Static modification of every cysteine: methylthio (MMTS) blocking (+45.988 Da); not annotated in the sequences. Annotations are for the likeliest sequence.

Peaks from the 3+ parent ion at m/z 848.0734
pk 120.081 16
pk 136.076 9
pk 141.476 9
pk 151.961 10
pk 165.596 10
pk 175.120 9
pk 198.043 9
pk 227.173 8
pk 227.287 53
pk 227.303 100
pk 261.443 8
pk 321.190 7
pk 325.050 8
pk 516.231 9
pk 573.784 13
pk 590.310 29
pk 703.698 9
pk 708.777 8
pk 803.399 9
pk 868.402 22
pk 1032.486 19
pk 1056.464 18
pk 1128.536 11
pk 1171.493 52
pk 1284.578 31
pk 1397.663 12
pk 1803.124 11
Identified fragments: 175.120 y1 +R | 590.310 y5 | 868.402 y7 +YD | 1056.464 y9 +GM | 1171.493 y10 +N[+0.9840] | 1284.578 y11 +L | 1397.663 y12 +L | 1032.486 b11 | 1128.536 b12-NH3 | 120.081 Imm-F | 136.076 Imm-Y
Top candidate: QTAALGGGFDNLLLN[+0.9840]GMYDQGMVR - high
Modifications: deamidation on N15
Molecular formula: C109H172N30O36S2
Calculated monoisotopic mass: 2541.1992 Da
Mass error: -0.3 ppm
Explained intensity: 45%
Bond coverage: 8 of 23
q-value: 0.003
Precursor neutral mass: 2541.198 Da
Residues the ladder does not order: Q1-N11, G16-M17, Y18-D19, Q20-V23

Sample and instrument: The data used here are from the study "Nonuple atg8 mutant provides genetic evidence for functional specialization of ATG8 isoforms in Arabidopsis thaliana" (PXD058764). Sample species: Arabidopsis thaliana. Experimental condition: strain: Col-0; material: seedlings, 7-day-old; extract: streptavidin pull-down of biotinylated proteins, on-bead trypsin digest. Enzymatic digestion was performed using trypsin. Measured on Orbitrap Exploris 480 (HCD).